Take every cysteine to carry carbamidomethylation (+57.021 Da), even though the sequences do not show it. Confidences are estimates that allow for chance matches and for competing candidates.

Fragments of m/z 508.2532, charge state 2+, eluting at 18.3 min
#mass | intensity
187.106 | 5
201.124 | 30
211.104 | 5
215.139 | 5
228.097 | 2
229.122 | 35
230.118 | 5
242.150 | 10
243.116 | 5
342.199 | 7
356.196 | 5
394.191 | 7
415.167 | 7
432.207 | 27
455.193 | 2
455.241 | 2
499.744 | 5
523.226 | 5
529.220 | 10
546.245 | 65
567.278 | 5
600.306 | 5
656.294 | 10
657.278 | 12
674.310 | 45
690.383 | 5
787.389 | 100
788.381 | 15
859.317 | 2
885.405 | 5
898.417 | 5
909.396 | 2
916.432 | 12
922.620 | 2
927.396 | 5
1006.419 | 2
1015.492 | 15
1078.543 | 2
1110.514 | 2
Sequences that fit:
1) VEIQNPCR, 99%
Elemental formula: C41H70N14O14S
Mass error: +0.2 ppm
Matched intensity: 77%
Bond coverage: 5 of 7
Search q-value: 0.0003
Source protein: protein-serine/threonine phosphatase (LOC101495897, A0A1S2YFV0)
Location: 138-145
Organism: Cicer arietinum
Measured neutral mass: 1014.492 Da
Assigned peaks:
a2	201.12
b2-H2O	211.10
b2	229.12
int IQ	242.15
b3	342.20
int IQN	356.20
y6++	394.19
y3	432.21
precursor-NH3++	499.74
y4-NH3	529.22
y4	546.25
b5-NH3	567.28
y5-NH3	657.28
y5	674.31
y6	787.39
y7-H2O	898.42
y7	916.43

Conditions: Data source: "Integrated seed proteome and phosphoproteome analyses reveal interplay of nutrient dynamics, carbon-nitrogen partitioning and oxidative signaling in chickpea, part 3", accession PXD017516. The sample was obtained from Cicer arietinum. Phenol extraction with methanolic ammonium acetate precipitation, TFE-based in-solution trypsin digestion, TiO2 phosphopeptide enrichment; LC-MS/MS on TripleTOF 6600. Digestion protease: trypsin. The peptides were measured on TripleTOF 6600.